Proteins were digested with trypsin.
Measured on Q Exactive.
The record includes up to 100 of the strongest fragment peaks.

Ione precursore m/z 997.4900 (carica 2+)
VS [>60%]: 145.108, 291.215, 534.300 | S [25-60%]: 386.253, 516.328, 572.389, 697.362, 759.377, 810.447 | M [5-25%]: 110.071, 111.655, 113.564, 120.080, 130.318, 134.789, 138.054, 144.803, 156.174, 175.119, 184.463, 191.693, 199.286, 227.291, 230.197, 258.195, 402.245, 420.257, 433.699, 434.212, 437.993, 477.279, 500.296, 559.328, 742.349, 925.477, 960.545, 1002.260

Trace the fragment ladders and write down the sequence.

Precursor m/z 997.4900 at 2+ works out to 1992.965 Da neutral mass.

y ladder as read from the C-terminus, with water plus a proton (19.018) as the base:
y1 291.215: +272.197 = K(+144.10)
y2 420.257: +129.042 = E
y3 477.279: +57.022 = G
y4 534.300: +57.021 = G
y5 697.362: +163.062 = Y
y6 810.447: +113.085 = L/I
y7 925.477: +115.030 = D
Subtracting the last y ion from MH+: 1068.50 = residues not identified by this step

The b ions, taken from the N-terminus, build up from a proton (1.007):
b1 258.195: +257.188 = L/I with the terminal +144.10
b2 386.253: +128.058 = Q
b3 500.296: +114.043 = N
b? 759.377: +259.081 = a gap consistent with C(+57.02) + V, or M + Q

Across the two ladders, b 759.377 to the complement of y 925.477: 310.13 = a gap consistent with F + Y

What the steps support is (itraq4)-LQN[259.081][310.13]DLYGGEK(itraq4); they leave the rest open. Mass does not tell L from I, so L stands for either.

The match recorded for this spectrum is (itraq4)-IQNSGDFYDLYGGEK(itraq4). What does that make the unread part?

259.081: SGD, 259.080 by calculation
310.13: FY, 310.132 by calculation
Peptide mass: 1992.967 Da (calculated).

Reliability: 99%
Marked peaks:
120.080	F immonium
145.108	cleaved tag
230.197	a1
258.195	b1
291.215	y1
386.253	b2
402.245	y2-H2O
420.257	y2
477.279	y3
500.296	b3
534.300	y4
697.362	y5
742.349	b6-NH3
759.377	b6
810.447	y6
925.477	y7